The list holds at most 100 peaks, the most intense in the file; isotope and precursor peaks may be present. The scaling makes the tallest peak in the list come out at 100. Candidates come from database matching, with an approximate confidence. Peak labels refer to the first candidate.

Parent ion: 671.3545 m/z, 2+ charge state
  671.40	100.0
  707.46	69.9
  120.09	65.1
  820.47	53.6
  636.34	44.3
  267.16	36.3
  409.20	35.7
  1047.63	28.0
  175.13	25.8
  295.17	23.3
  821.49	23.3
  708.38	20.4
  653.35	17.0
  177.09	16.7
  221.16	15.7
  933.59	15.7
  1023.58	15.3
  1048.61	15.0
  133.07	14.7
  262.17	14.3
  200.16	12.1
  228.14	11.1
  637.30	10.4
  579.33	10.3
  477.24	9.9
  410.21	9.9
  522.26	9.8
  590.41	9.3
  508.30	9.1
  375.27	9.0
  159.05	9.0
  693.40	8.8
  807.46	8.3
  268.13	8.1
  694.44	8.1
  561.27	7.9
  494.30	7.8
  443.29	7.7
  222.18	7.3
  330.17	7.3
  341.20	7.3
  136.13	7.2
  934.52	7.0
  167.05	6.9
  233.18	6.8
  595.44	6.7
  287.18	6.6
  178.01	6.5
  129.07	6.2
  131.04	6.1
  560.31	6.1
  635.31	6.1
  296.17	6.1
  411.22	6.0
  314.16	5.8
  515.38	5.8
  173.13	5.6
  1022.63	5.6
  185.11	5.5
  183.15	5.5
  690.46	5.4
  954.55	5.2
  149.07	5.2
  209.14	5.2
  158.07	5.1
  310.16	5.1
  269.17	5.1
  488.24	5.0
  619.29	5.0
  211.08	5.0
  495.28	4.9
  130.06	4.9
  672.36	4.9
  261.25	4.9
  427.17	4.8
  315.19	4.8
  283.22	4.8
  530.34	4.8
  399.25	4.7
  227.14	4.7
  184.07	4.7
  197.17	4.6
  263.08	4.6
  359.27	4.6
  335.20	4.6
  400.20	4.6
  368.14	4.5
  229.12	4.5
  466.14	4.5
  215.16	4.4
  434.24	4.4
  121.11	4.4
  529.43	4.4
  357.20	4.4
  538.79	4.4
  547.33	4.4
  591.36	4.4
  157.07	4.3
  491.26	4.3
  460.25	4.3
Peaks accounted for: [(175.13, "y1"), (508.30, "y4"), (579.33, "y5"), (636.34, "y6"), (707.46, "y7"), (820.47, "y8"), (933.59, "y9"), (1047.63, "y10"), (295.17, "b2"), (409.20, "b3"), (522.26, "b4"), (635.31, "b5"), (157.07, "y1-18"), (158.07, "y1-17"), (287.18, "y2-17"), (434.24, "y3-17"), (491.26, "y4-17"), (561.27, "y5-18"), (619.29, "y6-17"), (267.16, "a2"), (494.30, "a4"), (410.21, "b3+i"), (637.30, "y6+i"), (708.38, "y7+i"), (821.49, "y8+i"), (934.52, "y9+i"), (1048.61, "y10+i")]
Peptide: FFNLLAGAGFER
Match probability: 99%
Runners-up: none
Modified residues: none | Precursor error: +5.0 ppm | Explained intensity: 44% | Backbone bonds with an ion: 8 of 11 | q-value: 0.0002 | Source protein: Uncharacterized protein (Tb04.2L9.1000, Q581S0) | Observed mass: 1340.694 Da | Order taken from the database: G9-E11

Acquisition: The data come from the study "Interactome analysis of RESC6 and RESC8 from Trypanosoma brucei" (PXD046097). Organism(s): Trypanosoma brucei. The sample: strain: procyclic form 29-13; material: mitochondrial extract; extract: streptavidin pulldown of biotinylated proteins; genotype: RESC8-TurboID, RESC14 RNAi. Proteins were proteolysed with trypsin. Spectra were recorded on Orbitrap Fusion Lumos using HCD fragmentation. The fragment scans are low resolution (about ±0.5 m/z).